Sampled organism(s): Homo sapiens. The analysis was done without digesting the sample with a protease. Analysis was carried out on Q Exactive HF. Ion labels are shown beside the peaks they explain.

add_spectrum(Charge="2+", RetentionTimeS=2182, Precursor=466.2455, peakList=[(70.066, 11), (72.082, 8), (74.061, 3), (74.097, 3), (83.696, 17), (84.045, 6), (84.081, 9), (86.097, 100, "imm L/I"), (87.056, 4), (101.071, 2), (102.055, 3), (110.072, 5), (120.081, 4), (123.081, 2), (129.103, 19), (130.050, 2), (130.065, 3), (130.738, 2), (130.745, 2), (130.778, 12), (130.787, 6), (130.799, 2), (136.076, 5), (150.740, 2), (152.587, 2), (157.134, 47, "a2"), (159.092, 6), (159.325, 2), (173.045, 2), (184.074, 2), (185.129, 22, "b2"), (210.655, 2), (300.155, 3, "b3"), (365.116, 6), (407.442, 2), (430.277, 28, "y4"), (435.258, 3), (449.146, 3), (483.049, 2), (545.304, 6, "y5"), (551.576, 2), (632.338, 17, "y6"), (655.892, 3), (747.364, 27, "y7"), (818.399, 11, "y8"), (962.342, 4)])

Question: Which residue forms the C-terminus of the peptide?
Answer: Residue: leucine or isoleucine (L/I).

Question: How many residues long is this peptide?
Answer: Peptide length = 9 residues.

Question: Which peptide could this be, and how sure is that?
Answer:
  LADSDARAL: 99%

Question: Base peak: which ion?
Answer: m/z 86.097 = imm L/I; the immonium ion of leucine or isoleucine.

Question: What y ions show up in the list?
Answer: y4, y5, y6, y7 and y8.